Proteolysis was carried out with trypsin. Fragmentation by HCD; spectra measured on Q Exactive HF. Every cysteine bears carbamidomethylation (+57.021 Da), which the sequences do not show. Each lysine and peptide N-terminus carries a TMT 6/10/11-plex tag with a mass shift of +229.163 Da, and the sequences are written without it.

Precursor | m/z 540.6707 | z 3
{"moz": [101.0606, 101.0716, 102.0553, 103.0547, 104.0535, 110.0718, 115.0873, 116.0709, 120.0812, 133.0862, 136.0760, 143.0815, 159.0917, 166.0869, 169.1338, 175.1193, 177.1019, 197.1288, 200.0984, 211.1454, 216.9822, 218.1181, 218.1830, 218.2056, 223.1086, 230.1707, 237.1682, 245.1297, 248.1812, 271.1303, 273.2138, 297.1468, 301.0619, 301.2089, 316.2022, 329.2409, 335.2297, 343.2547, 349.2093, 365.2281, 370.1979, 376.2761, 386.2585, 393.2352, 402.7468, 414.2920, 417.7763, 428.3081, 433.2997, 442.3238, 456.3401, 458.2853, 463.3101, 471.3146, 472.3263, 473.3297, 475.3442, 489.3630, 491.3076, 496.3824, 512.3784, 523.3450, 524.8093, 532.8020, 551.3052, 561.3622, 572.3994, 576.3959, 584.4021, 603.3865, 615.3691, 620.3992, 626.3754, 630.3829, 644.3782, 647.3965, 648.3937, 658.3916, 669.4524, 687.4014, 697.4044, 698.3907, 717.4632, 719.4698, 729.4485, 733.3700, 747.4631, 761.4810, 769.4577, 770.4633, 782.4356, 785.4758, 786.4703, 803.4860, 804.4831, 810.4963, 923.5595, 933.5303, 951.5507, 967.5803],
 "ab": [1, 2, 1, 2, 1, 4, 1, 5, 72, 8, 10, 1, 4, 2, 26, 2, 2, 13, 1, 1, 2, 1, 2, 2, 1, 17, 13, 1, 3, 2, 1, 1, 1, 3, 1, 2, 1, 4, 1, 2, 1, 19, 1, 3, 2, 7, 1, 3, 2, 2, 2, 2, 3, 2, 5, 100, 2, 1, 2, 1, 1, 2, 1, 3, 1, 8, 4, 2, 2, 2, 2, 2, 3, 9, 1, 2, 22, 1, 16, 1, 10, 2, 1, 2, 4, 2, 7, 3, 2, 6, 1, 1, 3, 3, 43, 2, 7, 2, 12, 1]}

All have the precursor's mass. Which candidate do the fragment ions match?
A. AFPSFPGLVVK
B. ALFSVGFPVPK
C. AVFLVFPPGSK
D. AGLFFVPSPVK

B, ALFSVGFPVPK. Matched b and y ions per candidate: 3 for A, 13 for B, 3 for C and 5 for D.

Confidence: confident
Fragment ions: 473.33 y2; 120.08 immonium F; 804.48 b6; 169.13 internal PV-CO; 648.39 b4; 376.28 y1; 230.17 cleaved tag; 669.45 y4; 237.17 y2++; 197.13 internal PV; 951.55 b7; 630.38 b4-H2O; 561.36 b3; 747.46 b5; 414.29 b2; 923.56 a7; 572.40 y3; 729.45 b5-H2O; 301.21 b1; 786.47 b6-H2O; 719.47 a5; 620.40 a4; 245.13 internal FP; 335.23 y4++; 273.21 a1